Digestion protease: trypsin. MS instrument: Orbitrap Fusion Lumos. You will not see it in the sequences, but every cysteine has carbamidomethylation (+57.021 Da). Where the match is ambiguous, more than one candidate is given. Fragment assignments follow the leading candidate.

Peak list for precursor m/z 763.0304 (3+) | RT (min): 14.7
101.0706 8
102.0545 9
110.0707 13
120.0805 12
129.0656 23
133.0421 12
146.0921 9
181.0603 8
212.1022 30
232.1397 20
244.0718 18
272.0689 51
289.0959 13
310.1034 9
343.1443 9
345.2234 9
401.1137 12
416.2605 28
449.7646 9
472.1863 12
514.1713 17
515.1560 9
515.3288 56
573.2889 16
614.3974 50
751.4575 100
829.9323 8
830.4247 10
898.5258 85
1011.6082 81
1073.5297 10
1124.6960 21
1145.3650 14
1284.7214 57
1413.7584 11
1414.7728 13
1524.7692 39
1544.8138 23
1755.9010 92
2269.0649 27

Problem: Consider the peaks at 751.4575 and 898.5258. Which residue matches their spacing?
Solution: The residue mass of phenylalanine (F) is 147.0684, which matches the gap of 147.0683.

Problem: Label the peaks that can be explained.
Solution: {"232.1397": "y(2)+ +GR", "345.2234": "y(3)+ +I", "416.2605": "y(4)+ +A", "515.3288": "y(5)+ +V", "614.3974": "y(6)+ +V", "751.4575": "y(7)+ +H", "898.5258": "y(8)+ +F", "449.7646": "y(8)++", "1011.6082": "y(9)+ +L", "1124.6960": "y(10)+ +I", "1284.7214": "y(11)+ +C", "1413.7584": "y(12)+ +E", "1544.8138": "y(13)+ +M", "829.9323": "y(14)++ +N", "1755.9010": "y(15)+ +P", "289.0959": "b(2)+ +QC", "272.0689": "b(2)-NH3+", "401.1137": "b(3)-NH3+", "514.1713": "b(4)-H2O+", "515.1560": "b(4)-NH3+", "101.0706": "a(1)+", "212.1022": "internal-NP", "343.1443": "internal-PNM", "472.1863": "internal-PNME", "102.0545": "immonium E", "110.0707": "immonium H", "120.0805": "immonium F", "133.0421": "immonium C(cam)", "1414.7728": "y(12)+ 13C"}

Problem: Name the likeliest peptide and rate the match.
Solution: QCENPNMECILFHVVAIGR, 99%